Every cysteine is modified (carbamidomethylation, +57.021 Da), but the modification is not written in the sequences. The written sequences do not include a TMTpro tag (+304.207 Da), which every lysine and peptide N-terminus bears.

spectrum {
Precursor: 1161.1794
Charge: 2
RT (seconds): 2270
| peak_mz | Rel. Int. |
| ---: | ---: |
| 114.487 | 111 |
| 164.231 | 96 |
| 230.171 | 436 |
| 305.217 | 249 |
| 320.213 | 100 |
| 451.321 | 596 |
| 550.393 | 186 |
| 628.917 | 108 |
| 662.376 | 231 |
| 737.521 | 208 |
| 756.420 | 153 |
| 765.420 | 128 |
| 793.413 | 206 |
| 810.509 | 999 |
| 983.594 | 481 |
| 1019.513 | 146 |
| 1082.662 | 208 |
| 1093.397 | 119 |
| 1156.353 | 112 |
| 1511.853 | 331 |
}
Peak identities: y1 +K = 451.321, y2 +V = 550.393, y4 +PY = 810.509, b1 +K = 737.521, b3 +MD = 983.594, b4 +V = 1082.662, b9 = 1511.853, b9^2 = 756.420, whole tag = 305.217
Putative IDs:
  KMDVGGLSDPYVK (very strong)
PTMs: only the fixed ones
Formula: C86[13C]21H176N18[15N]6O29S
Calculated mass: 2320.3282 Da
Error: +6.9 ppm
Share of listed intensity explained: 66%
Backbone bonds with an ion: 6 of 12
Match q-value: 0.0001
Order taken from the database: M2-D3, G5-D9, P10-Y11

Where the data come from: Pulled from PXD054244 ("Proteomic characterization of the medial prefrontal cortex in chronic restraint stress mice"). This sample is of Mus musculus origin. Sample details: material: medial prefrontal cortex. Protease for the digest: trypsin. Recorded on Orbitrap Fusion Lumos.